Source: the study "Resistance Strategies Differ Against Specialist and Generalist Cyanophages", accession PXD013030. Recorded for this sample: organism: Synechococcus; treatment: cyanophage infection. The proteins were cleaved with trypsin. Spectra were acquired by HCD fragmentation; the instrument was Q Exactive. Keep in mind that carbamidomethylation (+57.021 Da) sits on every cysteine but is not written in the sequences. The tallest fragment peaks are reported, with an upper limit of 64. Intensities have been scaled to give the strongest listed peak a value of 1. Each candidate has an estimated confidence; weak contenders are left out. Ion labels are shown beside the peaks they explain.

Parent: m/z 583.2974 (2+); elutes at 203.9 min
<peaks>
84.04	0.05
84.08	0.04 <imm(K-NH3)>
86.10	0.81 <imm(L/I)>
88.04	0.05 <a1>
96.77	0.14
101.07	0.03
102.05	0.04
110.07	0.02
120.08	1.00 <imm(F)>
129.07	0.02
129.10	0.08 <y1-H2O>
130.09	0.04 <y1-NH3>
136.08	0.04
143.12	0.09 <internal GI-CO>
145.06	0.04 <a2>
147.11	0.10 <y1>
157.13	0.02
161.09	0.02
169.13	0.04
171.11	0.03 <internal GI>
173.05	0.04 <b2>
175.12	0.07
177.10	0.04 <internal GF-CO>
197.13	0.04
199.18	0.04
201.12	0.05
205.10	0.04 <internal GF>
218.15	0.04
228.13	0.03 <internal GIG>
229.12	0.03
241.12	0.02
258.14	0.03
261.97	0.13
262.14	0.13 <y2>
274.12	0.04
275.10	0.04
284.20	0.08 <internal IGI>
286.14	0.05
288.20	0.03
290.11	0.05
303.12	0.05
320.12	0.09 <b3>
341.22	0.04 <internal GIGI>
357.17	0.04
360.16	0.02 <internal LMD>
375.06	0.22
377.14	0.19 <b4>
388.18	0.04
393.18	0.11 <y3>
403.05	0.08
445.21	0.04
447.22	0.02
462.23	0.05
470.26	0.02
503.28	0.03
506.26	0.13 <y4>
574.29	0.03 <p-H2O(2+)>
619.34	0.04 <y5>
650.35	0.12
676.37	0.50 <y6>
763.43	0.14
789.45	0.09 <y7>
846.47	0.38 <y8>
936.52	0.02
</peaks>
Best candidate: N[Deamidated]GFGIGILMDK (99%)
Modified residues: deamidation on N1
Theoretical neutral mass: 1164.5849 Da
Mass error: -4.0 ppm
Bond coverage: 9 of 10
Neutral mass: 1164.580 Da
Order taken from the database: N1-G2